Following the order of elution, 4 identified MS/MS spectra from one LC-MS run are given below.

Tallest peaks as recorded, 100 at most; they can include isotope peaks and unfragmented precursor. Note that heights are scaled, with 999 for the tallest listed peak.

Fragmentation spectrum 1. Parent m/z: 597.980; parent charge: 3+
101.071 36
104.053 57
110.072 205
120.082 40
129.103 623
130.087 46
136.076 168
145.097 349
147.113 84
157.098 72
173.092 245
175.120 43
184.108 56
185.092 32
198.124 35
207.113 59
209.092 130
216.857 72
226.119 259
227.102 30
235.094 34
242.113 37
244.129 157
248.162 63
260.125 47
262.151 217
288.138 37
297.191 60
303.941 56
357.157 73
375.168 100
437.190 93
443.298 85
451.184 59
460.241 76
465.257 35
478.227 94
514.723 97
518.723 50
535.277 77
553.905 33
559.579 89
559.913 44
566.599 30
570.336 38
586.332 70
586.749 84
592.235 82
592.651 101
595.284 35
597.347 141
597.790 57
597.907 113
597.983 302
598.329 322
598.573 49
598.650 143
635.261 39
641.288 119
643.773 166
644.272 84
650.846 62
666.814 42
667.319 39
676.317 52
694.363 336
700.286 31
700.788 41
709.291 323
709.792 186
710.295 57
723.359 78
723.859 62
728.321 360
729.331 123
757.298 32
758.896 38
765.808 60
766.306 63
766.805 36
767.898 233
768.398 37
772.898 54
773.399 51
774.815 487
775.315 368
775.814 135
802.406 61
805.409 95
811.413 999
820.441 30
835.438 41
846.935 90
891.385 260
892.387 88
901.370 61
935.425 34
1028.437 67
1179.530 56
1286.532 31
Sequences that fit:
* HRVQELGHGC(+57.02)SALVTK	fairly confident
Chemical formula: C75H126N26O23S
Share of listed intensity explained: 15%
Cleavages seen: 6 of 15
Interpreted peaks:
* 147.113 = y1+
* 248.162 = y2+
* 835.438 = y8+
* 820.441 = b7+
* 666.814 = b12++
* 723.359 = b13++
* 772.898 = b14++
* 129.103 = y1-H2O+
* 130.087 = y1-NH3+
* 597.983 = parent+++
* 101.071 = immonium Q
* 110.072 = immonium H
* 667.319 = b12++ isotope
* 723.859 = b13++ isotope
* 773.399 = b14++ isotope
Likely co-fragmented peptide: DKMMNGSHYSYSESR (3+, m/z 597.92): y1+ 175.120, b2+ 244.129, y2+ 262.151, y4+ 478.227, y5+ 641.288, y6+ 728.321, y7+ 891.385, b8+ 901.370

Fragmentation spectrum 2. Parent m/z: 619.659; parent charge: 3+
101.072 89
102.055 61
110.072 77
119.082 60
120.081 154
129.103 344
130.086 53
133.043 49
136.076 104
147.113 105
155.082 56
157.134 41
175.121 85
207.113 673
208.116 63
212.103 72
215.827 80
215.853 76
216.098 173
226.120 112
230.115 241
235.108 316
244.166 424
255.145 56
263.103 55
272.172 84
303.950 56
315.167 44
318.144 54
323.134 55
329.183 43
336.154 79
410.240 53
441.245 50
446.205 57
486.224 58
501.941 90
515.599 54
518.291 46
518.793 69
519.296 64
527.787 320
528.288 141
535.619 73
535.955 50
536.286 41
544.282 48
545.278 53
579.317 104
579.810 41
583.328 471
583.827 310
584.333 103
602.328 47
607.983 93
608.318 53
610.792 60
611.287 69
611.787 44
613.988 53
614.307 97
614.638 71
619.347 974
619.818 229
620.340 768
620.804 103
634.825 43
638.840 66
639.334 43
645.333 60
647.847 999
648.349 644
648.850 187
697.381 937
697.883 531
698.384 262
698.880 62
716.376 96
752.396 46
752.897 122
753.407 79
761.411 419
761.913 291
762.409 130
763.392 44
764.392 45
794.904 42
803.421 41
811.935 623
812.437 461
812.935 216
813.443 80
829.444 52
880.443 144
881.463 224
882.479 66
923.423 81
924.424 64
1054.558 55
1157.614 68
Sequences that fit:
* SFTQVEGARPPSTQVPR	confident
Chemical formula: C80H129N25O26
Share of listed intensity explained: 56%
Cleavages seen: 8 of 16
Interpreted peaks:
* 175.121 = y1+
* 272.172 = y2+
* 441.245 = y8++
* 583.328 = y11++
* 647.847 = y12++
* 697.381 = y13++
* 761.411 = y14++
* 811.935 = y15++
* 235.108 = b2+
* 336.154 = b3+
* 255.145 = y2-NH3+
* 638.840 = y12-H2O++
* 752.897 = y14-NH3++
* 803.421 = y15-NH3++
* 318.144 = b3-H2O+
* 446.205 = b4-H2O+
* 207.113 = a2+
* 613.988 = parent-NH3+++
* 212.103 = int. TQ-H2O
* 230.115 = int. TQ
* 329.183 = int. TQV
* 101.072 = immonium Q
* 102.055 = immonium E
* 120.081 = immonium F
* 208.116 = a2+ isotope
* 583.827 = y11++ isotope
* 584.333 = y11++ 2nd isotope
* 648.349 = y12++ isotope
* 648.850 = y12++ 2nd isotope
* 697.883 = y13++ isotope
* 698.384 = y13++ 2nd isotope
* 698.880 = y13++ 3rd isotope
* 761.913 = y14++ isotope
* 762.409 = y14++ 2nd isotope
* 812.437 = y15++ isotope
* 812.935 = y15++ 2nd isotope
* 813.443 = y15++ 3rd isotope

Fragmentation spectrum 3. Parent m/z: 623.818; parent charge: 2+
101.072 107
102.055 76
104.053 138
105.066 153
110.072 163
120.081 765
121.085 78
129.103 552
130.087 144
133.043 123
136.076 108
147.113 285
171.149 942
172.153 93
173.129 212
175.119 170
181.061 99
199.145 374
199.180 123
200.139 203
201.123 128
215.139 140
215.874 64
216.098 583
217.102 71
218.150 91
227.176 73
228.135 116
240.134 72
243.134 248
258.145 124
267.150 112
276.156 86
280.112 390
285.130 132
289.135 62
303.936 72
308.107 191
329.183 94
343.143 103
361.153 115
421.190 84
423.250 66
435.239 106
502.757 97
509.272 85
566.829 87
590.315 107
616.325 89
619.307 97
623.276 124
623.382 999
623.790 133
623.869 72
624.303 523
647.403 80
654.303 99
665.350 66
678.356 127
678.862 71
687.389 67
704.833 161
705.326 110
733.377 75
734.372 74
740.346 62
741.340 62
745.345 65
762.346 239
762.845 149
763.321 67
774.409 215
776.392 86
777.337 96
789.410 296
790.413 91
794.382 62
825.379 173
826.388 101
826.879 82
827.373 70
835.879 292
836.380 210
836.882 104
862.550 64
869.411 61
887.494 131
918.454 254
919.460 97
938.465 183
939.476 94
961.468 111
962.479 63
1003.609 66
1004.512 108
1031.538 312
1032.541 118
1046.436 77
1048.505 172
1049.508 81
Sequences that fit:
* SQLEGLEESVR	fairly confident
Chemical formula: C51H87N15O21
Share of listed intensity explained: 15%
Cleavages seen: 5 of 10
Interpreted peaks:
* 175.119 = y1+
* 619.307 = y5+
* 789.410 = y7+
* 918.454 = y8+
* 1031.538 = y9+
* 216.098 = b2+
* 329.183 = b3+
* 740.346 = b7-NH3+
* 101.072 = immonium Q
* 102.055 = immonium E
* 217.102 = b2+ isotope
* 790.413 = y7+ isotope
* 919.460 = y8+ isotope
* 1032.541 = y9+ isotope

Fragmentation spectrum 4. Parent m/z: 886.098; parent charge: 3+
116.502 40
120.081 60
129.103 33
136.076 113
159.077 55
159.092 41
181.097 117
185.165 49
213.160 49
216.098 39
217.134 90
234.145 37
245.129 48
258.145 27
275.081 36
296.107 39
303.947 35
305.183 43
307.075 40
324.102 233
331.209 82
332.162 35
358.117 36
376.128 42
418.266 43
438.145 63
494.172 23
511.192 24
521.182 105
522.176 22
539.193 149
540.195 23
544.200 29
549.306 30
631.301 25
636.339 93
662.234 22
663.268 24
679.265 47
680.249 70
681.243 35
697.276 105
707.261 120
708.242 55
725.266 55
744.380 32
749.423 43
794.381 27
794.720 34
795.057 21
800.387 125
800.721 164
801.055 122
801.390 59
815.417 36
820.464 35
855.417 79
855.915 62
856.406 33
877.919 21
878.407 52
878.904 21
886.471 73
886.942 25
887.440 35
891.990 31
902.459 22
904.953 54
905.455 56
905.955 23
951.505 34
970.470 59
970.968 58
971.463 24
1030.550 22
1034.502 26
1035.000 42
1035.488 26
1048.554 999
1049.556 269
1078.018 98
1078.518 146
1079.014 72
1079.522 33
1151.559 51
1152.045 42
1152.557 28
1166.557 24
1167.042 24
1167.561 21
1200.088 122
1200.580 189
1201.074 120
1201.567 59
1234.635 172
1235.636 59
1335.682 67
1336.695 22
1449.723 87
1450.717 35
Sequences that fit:
* TGVPFSQMVFFDDENRNIIDVGR	fairly confident
Chemical formula: C117H178N32O37S
Share of listed intensity explained: 30%
Cleavages seen: 9 of 22
Interpreted peaks:
* 331.209 = y3+
* 855.417 = y14++
* 904.953 = y15++
* 970.470 = y16++
* 1034.502 = y17++
* 1078.018 = y18++
* 1151.559 = y19++
* 1200.088 = y20++
* 800.387 = y20+++
* 159.077 = b2+
* 258.145 = b3+
* 120.081 = immonium F
* 800.721 = y20+++ isotope
* 801.055 = y20+++ 2nd isotope
* 801.390 = y20+++ 3rd isotope
* 855.915 = y14++ isotope
* 905.455 = y15++ isotope
* 905.955 = y15++ 2nd isotope
* 970.968 = y16++ isotope
* 971.463 = y16++ 2nd isotope
* 1035.000 = y17++ isotope
* 1078.518 = y18++ isotope
* 1079.014 = y18++ 2nd isotope
* 1079.522 = y18++ 3rd isotope
* 1200.580 = y20++ isotope
* 1201.074 = y20++ 2nd isotope
* 1201.567 = y20++ 3rd isotope
Likely co-fragmented peptide: YC(+57.02)NTWPMAISMLASK (2+, m/z 886.91): y2+ 234.145, y3+ 305.183, b2+ 324.102, y4+ 418.266, b3+ 438.145, b4+ 539.193, y5+ 549.306, y6+ 636.339, y7+ 749.423, y8+ 820.464, y9+ 951.505, y10+ 1048.554, y11+ 1234.635, y12+ 1335.682, y13+ 1449.723

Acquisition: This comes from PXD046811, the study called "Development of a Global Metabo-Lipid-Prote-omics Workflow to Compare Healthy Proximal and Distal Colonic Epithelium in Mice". The biological material was derived from Mus musculus. Sample conditions: genotype: wild type; health: healthy. Proteolysis was carried out with trypsin. The measurements used Q Exactive HF-X as the mass spectrometer and HCD for fragmentation.